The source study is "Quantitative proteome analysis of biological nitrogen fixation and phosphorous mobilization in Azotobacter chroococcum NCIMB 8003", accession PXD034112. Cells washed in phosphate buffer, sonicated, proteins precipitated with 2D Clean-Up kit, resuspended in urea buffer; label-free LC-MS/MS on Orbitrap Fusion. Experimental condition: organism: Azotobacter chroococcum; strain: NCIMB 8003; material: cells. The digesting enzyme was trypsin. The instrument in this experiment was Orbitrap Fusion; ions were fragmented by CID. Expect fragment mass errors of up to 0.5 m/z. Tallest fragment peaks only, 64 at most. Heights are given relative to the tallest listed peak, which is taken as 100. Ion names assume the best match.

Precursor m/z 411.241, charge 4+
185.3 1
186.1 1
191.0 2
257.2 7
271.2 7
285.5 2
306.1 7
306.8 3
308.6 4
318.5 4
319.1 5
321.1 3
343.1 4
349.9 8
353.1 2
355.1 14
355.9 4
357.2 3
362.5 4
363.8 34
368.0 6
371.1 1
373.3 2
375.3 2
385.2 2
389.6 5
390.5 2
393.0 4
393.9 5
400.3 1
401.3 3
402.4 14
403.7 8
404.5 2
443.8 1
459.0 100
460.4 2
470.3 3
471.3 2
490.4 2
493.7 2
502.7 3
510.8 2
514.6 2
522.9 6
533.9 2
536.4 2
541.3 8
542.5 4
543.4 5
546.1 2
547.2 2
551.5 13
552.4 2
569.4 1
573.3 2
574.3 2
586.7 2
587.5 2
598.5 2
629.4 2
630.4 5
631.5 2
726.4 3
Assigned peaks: [(459.0, "y(7)^2"), (522.9, "y(8)^2 +Q"), (551.5, "y(9)^2 +G"), (357.2, "b(3) +ARE"), (470.3, "b(4) +L"), (541.3, "b(5) +A"), (598.5, "b(6) +G"), (726.4, "b(7) +Q"), (363.8, "b(7)^2"), (355.1, "b(7)-18^2 or b(7)-17^2")]
Best match: ARELAGQPDLLFRR
Conf.: confident, 99%
Modified residues: none
Formula: C72H120N24O20
Share of listed intensity explained: 51%
Bond coverage: 5 of 13
Measured neutral mass: 1640.935 Da